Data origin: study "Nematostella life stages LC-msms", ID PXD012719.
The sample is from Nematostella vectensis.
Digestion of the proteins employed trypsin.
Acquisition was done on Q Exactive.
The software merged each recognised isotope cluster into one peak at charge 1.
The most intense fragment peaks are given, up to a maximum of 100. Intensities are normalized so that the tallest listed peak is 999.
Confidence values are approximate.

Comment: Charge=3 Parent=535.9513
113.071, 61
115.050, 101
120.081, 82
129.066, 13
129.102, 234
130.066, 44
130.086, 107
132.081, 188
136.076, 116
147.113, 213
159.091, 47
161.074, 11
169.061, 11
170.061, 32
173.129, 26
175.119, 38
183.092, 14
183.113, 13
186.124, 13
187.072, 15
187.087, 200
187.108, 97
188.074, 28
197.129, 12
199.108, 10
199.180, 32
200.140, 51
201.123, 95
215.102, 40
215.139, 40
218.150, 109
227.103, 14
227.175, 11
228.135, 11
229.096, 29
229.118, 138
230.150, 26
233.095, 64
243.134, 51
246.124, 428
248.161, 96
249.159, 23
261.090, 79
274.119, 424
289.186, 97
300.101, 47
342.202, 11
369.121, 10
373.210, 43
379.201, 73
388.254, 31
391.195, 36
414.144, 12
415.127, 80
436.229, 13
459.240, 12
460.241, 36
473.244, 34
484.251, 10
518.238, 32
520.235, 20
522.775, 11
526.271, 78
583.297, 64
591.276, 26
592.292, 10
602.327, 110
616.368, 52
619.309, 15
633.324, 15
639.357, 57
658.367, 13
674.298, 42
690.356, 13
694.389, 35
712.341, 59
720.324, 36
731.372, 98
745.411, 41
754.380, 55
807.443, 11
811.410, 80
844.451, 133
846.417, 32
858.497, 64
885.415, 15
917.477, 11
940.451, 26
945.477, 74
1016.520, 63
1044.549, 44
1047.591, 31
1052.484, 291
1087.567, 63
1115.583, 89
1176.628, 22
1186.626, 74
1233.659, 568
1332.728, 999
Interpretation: SWVGEQFREVVAAK
Certainty: 0.99
Modifications: none | Molecular formula: C73H112N20O21 | Calculated mass: 1604.8311 Da | Explained intensity: 49% | Backbone bonds with an ion: 9 of 13 | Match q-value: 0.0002 | From protein: Uncharacterized protein (NEMVEDRAFT_v1g248130, A7SYQ0) | Location: 87-100 | Observed mass: 1604.832 Da | Stretches of unproven order: S1-W2, Q6-R8, E9-V10
Peak identities: {"y1": 147.113, "y2": 218.150, "y3": 289.186, "y4": 388.254, "y6": 616.368, "y9": 1047.591, "y10": 1176.628, "y11": 1233.659, "y12": 1332.728, "b2": 274.119, "y1-H2O": 129.102, "y1-NH3": 130.086, "y2-H2O": 200.140, "y2-NH3": 201.123, "a2": 246.124, "internal GE-H2O": 169.061, "internal GE": 187.072, "internal EV": 229.118, "Imm-F": 120.081, "Imm-W": 159.091}